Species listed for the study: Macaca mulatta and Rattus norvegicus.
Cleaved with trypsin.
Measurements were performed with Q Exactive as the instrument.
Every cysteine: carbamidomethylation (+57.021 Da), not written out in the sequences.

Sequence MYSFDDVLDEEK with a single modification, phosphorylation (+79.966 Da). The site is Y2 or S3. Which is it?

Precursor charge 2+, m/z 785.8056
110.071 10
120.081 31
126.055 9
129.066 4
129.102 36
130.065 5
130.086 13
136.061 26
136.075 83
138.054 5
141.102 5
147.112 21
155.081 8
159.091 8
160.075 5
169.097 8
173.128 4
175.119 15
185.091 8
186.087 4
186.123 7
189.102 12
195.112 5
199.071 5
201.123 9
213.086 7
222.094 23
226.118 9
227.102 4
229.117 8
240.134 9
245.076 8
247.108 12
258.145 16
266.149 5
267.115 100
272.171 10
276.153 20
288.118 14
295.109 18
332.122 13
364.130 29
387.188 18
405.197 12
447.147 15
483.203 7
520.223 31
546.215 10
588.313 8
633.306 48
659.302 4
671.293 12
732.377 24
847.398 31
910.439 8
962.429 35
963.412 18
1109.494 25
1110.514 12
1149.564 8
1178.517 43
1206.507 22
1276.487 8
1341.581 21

A modification at S3 accounts for b2 at 295.109 and y10 at 1276.487, whereas one at Y2 does not. The modification lies on S3, hence MYS(ph)FDDVLDEEK.

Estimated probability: 0.99
Fragment ions: {"120.081": "F immonium", "129.102": "y1-H2O", "130.086": "y1-NH3", "136.075": "Y immonium", "147.112": "y1", "201.123": "int(LD-CO)", "229.117": "int(LD)", "245.076": "int(DE)", "258.145": "y2-H2O", "267.115": "a2", "276.153": "y2", "295.109": "b2", "364.130": "b3-H3PO4", "387.188": "y3-H2O", "405.197": "y3", "520.223": "y4", "633.306": "y5", "671.293": "y11-H3PO4^2+", "732.377": "y6", "847.398": "y7", "962.429": "y8", "1109.494": "y9", "1178.517": "y10-H3PO4", "1276.487": "y10", "1341.581": "y11-H3PO4"}